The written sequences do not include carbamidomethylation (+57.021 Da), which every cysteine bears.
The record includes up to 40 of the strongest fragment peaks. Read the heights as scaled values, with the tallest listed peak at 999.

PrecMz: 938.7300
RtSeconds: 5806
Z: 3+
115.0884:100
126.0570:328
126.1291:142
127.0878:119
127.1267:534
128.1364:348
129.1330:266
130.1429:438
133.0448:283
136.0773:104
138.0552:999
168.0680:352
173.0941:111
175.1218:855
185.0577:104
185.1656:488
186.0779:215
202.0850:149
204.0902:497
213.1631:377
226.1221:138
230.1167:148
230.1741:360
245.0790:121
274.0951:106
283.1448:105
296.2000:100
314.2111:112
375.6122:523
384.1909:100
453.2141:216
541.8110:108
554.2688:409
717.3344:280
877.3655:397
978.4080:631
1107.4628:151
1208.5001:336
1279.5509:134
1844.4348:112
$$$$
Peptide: IVTATQSN[Deamidated]ICDEDSATETCYTYDR
Reliability: weak
Alternative assignments: IVTATQ[Deamidated]SNICDEDSATETCYTYDR (very weak); IVTATQSNICDEDSATETCYTYDR via the M+1 peak (very weak)
Protein's organism: Homo sapiens
Labelled peaks under the best match: y1 = 175.1218 | y3 = 453.2141 | y4 = 554.2688 | y5 = 717.3344 | y6 = 877.3655 | y7 = 978.4080 | y8 = 1107.4628 | y9 = 1208.5001 | y10 = 1279.5509 | b2 = 213.1631 | b3 = 314.2111 | b3-H2O = 296.2000 | a2 = 185.1656 | C(cam) immonium = 133.0448 | Y immonium = 136.0773

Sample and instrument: The sample was prepared from Homo sapiens. The sample: material: induced sputum supernatant. Tandem mass spectra were obtained by HCD.